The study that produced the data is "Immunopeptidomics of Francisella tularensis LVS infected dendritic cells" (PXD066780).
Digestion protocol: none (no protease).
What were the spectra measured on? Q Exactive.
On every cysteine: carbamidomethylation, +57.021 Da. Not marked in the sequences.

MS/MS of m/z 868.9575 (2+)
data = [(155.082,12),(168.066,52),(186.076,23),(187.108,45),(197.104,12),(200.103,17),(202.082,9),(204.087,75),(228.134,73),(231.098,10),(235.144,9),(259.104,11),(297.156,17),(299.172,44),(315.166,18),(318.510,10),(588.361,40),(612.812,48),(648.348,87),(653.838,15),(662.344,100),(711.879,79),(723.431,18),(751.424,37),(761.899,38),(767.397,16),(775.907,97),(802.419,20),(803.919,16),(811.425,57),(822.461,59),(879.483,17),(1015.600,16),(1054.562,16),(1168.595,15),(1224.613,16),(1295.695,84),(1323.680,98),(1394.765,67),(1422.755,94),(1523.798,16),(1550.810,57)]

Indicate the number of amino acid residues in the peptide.
It has 17 residues.

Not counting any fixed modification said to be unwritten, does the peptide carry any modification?
No.

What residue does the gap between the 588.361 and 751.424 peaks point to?
The gap comes to 163.063. The residue that fits is tyrosine (Y), residue mass 163.063.

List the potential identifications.
GRKFVYAGSNSGVVQAP
Chance of being right: 0.99
Not ruled out: n/a

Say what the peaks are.
y2: 187.108
b2-NH3: 197.104
internal-QA: 200.103
internal-SN: 202.082
internal-VQ: 228.134
internal-GSN: 259.104
y3-H2O: 297.156
internal-VQA: 299.172
y3: 315.166
b5: 588.361
b12++: 612.812
b13++: 662.344
b14++: 711.879
a6: 723.431
b6: 751.424
b15-NH3++: 767.397
b15++: 775.907
b16-H2O++: 802.419
b16++: 811.425
b7: 822.461
b8: 879.483
b12: 1224.613
b13: 1323.680
b14: 1422.755
y15: 1523.798
b15: 1550.810

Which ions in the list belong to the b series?
b5, b6, b7, b8, b12, b13, b14, b15 and b16.

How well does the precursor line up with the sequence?
Theoretical m/z 868.9576; mass error -0.1 ppm.

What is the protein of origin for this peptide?
Semaphorin-4D (Sema4d, O09126, Mus musculus), residues 483 to 499.